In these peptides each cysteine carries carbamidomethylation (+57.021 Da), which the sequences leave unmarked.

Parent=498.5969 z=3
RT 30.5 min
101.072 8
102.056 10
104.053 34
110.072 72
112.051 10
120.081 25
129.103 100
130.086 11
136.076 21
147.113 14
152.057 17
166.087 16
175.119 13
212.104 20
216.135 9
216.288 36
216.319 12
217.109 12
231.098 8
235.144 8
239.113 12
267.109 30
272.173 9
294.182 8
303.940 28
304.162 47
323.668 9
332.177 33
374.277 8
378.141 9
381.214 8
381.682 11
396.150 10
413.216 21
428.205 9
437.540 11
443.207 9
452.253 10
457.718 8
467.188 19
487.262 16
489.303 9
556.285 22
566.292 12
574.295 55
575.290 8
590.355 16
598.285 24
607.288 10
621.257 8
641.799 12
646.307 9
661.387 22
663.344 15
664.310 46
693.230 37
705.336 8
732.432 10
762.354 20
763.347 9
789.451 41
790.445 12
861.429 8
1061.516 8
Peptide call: RSSVGSMGAATDVKK (prob. 99%)
Modified residues: none; Calculated mass: 1492.7668 Da; Precursor error: +1.4 ppm; Explained intensity: 35%; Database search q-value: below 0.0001
Peak assignments: y1+ = 147.113, y3+ = 374.277, y4+ = 489.303, y5+ = 590.355, y6+ = 661.387, y7+ = 732.432, y8+ = 789.451, b5+ = 487.262, b6+ = 574.295, b7+ = 705.336, b8+ = 762.354, b8++ = 381.682, y1-H2O+ = 129.103, y1-NH3+ = 130.086, b4-NH3+ = 413.216, b6-H2O+ = 556.285, immonium M = 104.053

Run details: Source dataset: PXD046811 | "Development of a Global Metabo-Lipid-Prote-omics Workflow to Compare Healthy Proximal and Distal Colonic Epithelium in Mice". The sample originates from Mus musculus. The protease used was trypsin. How were the spectra acquired? On Q Exactive HF-X, using HCD.